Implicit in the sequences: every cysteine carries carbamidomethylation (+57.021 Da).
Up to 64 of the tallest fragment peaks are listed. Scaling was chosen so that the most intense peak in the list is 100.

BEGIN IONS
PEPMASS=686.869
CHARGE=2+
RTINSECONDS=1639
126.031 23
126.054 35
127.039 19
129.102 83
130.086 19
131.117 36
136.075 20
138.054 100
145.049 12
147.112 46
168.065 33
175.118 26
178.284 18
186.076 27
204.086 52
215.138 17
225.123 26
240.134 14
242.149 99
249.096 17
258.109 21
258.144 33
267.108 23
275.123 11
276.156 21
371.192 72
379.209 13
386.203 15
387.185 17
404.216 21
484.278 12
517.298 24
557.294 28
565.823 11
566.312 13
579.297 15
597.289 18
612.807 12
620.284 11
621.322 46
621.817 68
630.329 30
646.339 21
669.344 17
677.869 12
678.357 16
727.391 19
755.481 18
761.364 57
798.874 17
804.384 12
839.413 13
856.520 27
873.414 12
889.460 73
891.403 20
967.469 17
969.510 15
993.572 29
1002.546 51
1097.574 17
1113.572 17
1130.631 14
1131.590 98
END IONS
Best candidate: IQELKDEIEQK
ID confidence: medium, 70%
Also possible: IQELKDEIQEK (very low, 25%)
The order of two neighbouring residues is in doubt.
Neutral mass: 1371.723 Da
Ions assigned under the best match: b2 = 242.149, y9 = 1131.590, y1-H2O = 129.102, y7 = 889.460, b3 = 371.192, y10-NH3²⁺ = 621.817, y6 = 761.364, y8 = 1002.546, y1 = 147.112, y10-H2O²⁺ = 621.322, y2-NH3 = 258.144, y10²⁺ = 630.329, y9-H2O²⁺ = 557.294, b2-NH3 = 225.123, y4 = 517.298, y3 = 404.216, y5 = 646.339, int. QE = 258.109, b6 = 727.391, y1-NH3 = 130.086, y9-H2O = 1113.572, y3-NH3 = 387.185, prec-NH3²⁺ = 678.357, y3-H2O = 386.203, b8 = 969.510, b7-NH3 = 839.413, b4 = 484.278, prec-H2O²⁺ = 677.869

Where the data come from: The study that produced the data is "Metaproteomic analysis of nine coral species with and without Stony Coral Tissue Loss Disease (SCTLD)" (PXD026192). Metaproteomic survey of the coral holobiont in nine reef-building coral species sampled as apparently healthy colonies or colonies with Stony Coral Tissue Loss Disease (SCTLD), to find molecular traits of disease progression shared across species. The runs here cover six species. Sample details: organism: Dichocoenia stokesii; material: coral nubbin (tissue with skeleton). Digestion of the proteins employed trypsin. Instrument = Orbitrap Fusion Lumos.